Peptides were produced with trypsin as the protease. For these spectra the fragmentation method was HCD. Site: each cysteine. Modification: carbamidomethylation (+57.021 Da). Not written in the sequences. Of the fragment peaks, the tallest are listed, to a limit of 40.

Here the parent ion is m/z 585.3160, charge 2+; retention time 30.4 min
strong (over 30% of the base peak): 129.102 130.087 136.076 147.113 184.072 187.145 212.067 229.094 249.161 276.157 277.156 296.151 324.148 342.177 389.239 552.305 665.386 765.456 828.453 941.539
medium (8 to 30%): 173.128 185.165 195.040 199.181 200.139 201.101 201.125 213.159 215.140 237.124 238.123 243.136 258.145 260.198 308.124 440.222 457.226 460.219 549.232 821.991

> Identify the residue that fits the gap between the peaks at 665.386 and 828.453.
Delta = 163.067; match: tyrosine (Y) (residue mass 163.063).

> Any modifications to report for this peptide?
Modifications to report: none.

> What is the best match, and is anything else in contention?
NNLYLYLEK (99%)

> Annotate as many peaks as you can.
y1-H2O	129.102
y1-NH3	130.087
imm Y	136.076
y1	147.113
a2	201.101
b2-NH3	212.067
int LE-CO	215.140
b2	229.094
int LE	243.136
int LY-CO	249.161
y2-H2O	258.145
y2	276.157
int LY	277.156
b3	342.177
y3	389.239
int YLY	440.222
y4	552.305
y5	665.386
y6	828.453
y7	941.539

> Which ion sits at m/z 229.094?
m/z 229.094 is identified as b2, representing the first 2 residues (NN), charge 1+.

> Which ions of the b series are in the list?
b2 and b3.